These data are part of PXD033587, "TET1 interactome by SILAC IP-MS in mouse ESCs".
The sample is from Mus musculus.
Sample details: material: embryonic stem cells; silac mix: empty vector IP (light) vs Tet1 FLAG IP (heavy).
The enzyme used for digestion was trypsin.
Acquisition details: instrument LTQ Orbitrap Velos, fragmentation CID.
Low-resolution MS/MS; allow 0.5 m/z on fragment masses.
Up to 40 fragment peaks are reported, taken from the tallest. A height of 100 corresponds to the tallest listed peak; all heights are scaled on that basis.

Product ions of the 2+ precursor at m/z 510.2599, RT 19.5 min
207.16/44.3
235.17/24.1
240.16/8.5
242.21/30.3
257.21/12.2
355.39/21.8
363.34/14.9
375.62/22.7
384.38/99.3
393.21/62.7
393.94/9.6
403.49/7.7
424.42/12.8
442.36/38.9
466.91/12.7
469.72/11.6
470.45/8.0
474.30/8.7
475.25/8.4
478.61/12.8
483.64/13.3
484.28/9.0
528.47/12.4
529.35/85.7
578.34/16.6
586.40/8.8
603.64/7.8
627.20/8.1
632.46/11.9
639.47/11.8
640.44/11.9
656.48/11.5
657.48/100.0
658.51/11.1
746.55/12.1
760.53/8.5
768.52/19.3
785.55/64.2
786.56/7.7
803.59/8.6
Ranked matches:
1. SFQQSSLGR[Label:13C(6)15N(4)] (confidence 0.99)
Calculated monoisotopic mass: 1018.5071 Da; Mass error: -1.8 ppm; Share of listed intensity explained: 63%; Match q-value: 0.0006; Precursor neutral mass: 1018.505 Da
Peak annotations: 207.16 -> a2, 235.17 -> b2, 242.21 -> y2, 355.39 -> y3, 363.34 -> b3, 393.21 -> y7(2+), 442.36 -> y4, 466.91 -> y8(2+), 474.30 -> b4-17, 529.35 -> y5, 578.34 -> b5, 639.47 -> y6-18, 640.44 -> y6-17, 657.48 -> y6, 658.51 -> y6 isotope, 760.53 -> b7-18, 785.55 -> y7, 786.56 -> y7 isotope